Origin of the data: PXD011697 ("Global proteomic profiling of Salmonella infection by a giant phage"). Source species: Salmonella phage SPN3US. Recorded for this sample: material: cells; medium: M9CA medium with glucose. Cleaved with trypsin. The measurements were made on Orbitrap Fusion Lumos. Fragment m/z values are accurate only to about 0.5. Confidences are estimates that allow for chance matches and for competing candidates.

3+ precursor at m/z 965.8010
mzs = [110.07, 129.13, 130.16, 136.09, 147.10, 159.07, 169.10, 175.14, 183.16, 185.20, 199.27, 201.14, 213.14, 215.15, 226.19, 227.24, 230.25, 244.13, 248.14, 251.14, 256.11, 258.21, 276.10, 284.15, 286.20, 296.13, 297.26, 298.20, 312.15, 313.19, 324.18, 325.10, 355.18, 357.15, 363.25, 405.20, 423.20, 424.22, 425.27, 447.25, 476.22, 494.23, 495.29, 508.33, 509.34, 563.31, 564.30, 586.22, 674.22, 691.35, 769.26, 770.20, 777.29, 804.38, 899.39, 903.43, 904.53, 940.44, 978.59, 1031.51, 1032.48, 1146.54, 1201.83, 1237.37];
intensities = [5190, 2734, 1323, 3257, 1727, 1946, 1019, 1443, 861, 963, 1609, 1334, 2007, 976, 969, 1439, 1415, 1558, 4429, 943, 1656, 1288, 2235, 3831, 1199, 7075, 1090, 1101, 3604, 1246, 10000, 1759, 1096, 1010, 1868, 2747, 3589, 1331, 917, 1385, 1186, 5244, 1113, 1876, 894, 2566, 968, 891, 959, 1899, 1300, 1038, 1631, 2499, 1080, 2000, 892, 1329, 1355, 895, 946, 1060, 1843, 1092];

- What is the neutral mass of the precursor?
  2894.381 Da, which is the difference m/z − 1.00728 multiplied by 3.

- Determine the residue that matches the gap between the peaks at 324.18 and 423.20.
  The gap equals 99.02 and corresponds to valine (V), which has a residue mass of 99.07.

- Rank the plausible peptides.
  {"HWVAPWYSESDYEVDKVIQSLDTK": 0.99}

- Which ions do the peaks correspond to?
  immonium H	110.07
y1-18	129.13
immonium Y	136.09
y1	147.10
immonium W	159.07
y2	248.14
a2	296.13
b2	324.18
y3	363.25
b3-18	405.20
b3	423.20
b3 13C	424.22
y4	476.22
b4	494.23
b4 13C	495.29
y5	563.31
y5 13C	564.30
y6	691.35
y13^2 or y19^3	769.26
b6	777.29
y7	804.38
y8	903.43
y8 13C	904.53
b7	940.44
y17^2	978.59
y9	1031.51
y10	1146.54
y20^2 or b20-18^2	1201.83
y21^2	1237.37

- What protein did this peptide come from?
  Putative major capsid protein (SPN3US_0075, G5DEG8), residues 534 to 557.

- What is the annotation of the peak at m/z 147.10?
  The peak at m/z 147.10 is y1: the last residue (K), charge 1+.